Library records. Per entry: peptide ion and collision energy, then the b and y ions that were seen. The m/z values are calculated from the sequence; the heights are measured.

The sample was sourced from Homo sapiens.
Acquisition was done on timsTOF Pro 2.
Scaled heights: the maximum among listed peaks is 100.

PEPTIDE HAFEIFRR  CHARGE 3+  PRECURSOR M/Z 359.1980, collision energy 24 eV
296.190 100 y4^2+
331.220 16 y2
434.245 48 y6^2+
469.764 81 y7^2+
478.288 41 y3
485.214 54 b4
720.415 19 y5

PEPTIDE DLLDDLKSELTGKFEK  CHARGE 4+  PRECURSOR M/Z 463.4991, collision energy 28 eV
229.118 46 b2
276.155 100 y2
423.224 12 y3
583.824 56 y10^2+
640.366 31 y11^2+
709.388 12 y6
822.472 31 y7
1038.547 26 y9
1166.642 16 y10
1279.726 56 y11

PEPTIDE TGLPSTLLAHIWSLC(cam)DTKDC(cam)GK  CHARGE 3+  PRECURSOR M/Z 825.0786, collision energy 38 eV
272.160 100 b3
456.245 27 b5
479.192 43 y4
492.200 52 y8^2+
548.742 29 y9^2+
552.824 71 b11^2+
557.293 56 b6
592.258 43 y10^2+
708.334 36 y6
741.839 64 y12^2+
810.369 30 y13^2+
823.361 57 y7
845.887 70 y14^2+
854.498 25 b9
902.429 28 y15^2+
958.971 22 y16^2+
1009.495 54 y17^2+
1053.011 11 y18^2+
1055.536 13 b19^2+
1096.476 56 y9
1101.538 70 y19^2+
1158.080 64 y20^2+
1183.508 22 y10
1290.720 28 b12
1482.672 49 y12
1619.730 13 y13

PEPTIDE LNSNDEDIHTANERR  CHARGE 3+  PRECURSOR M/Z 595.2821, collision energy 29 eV
228.134 33 b2
315.166 19 b3
556.284 56 y9^2+
574.306 88 y4
678.319 16 y11^2+
778.856 100 y13^2+
835.878 98 y14^2+

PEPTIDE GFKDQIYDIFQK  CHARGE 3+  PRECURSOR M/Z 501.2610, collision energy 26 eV
275.171 9 y2
288.642 17 b5^2+
333.192 8 b3
407.211 41 y6^2+
422.240 57 y3
448.219 19 b4
535.324 24 y4
576.278 99 b5
614.306 7 b10^2+
649.343 12 y10^2+
650.351 100 y5
689.362 46 b6
722.877 19 y11^2+
813.414 40 y6
926.498 31 y7
967.452 3 b8
1080.536 18 b9
1169.584 8 y9

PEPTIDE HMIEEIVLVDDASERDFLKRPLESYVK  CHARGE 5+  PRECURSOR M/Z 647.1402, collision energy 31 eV
246.181 90 y2
269.107 45 b2
382.191 11 b3
496.277 66 y4
496.282 37 y8^2+
511.233 63 b4
640.276 73 b5
690.406 27 y11^2+
753.360 100 b6
852.428 46 b7
965.512 25 b8
1134.087 23 y19^2+

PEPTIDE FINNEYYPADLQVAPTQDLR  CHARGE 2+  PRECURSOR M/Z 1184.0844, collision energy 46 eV
261.160 12 b2
403.230 98 y3
618.288 51 b5
729.389 100 y6
781.352 13 b6
800.426 87 y7
899.495 13 y8
944.415 49 b7
1027.553 13 y9
1112.505 14 b9
1140.637 41 y10
1255.664 59 y11
1326.701 28 y12
1340.616 12 b11
1423.754 13 y13
1567.743 27 b13
1586.817 30 y14
1638.780 12 b14

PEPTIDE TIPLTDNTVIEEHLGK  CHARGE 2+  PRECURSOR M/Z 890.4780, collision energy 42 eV
204.134 26 y2
312.192 27 b3
317.218 91 y3
425.276 41 b4
583.320 38 y5
712.362 38 y6
825.446 13 y7
856.441 40 b8
924.515 11 y8
955.509 10 b9
1025.563 100 y9
1139.605 22 y10
1254.632 45 y11
1355.680 31 y12
1468.764 22 y13
1565.817 11 y14

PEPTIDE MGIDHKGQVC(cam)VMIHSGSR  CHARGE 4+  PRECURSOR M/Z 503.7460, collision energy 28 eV
272.135 24 y5^2+
319.172 9 y3
406.204 30 y4
483.745 35 b9^2+
543.263 100 y5
554.239 15 b5
563.760 32 b10^2+
573.281 33 y10^2+
613.294 46 b11^2+
656.347 15 y6
665.821 18 y12^2+
682.334 17 b6
787.388 15 y7
847.402 26 b15^2+
886.456 15 y8
1046.487 13 y9

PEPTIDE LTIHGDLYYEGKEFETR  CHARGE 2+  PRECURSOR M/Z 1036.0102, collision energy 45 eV
276.167 40 y2
405.209 100 y3
522.303 93 b5
552.278 40 y4
637.330 97 b6
750.414 18 b7
866.437 65 y7
913.478 20 b8
1076.541 57 b9
1158.543 22 y9
1205.584 17 b10
1434.690 37 y11
1606.738 60 y13

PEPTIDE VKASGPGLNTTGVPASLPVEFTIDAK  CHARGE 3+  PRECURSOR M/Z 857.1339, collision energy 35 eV
218.150 9 y2
228.171 12 b2
299.208 15 b3
333.177 12 y3
386.240 20 b4
446.261 15 y4
510.274 90 y9^2+
513.783 33 b11^2+
540.314 23 b6
542.293 61 b12^2+
547.309 9 y5
566.816 8 y10^2+
591.828 30 b13^2+
640.354 22 b14^2+
675.872 40 b15^2+
694.377 100 y6
710.420 4 b8
719.388 16 b16^2+
743.911 4 y14^2+
775.930 23 b17^2+
823.420 10 y7
824.457 9 b18^2+
824.462 4 b9
873.991 9 b19^2+
922.488 19 y8
930.491 9 y18^2+
1019.541 69 y9
1026.558 9 b11
1083.579 29 b12
1132.625 22 y10
1171.616 26 y24^2+
1182.648 56 b13
1219.657 9 y11
1290.694 5 y12
1350.738 12 b15
1387.747 48 y13
1437.770 9 b16
1543.837 4 y15
1550.854 18 b17

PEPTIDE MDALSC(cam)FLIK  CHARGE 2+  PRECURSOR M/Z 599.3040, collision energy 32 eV
247.075 44 b2
260.197 22 y2
318.112 100 b3
373.281 44 y3
520.349 7 y4
680.380 7 y5
767.412 33 y6
880.496 6 y7
951.533 32 y8
1066.560 6 y9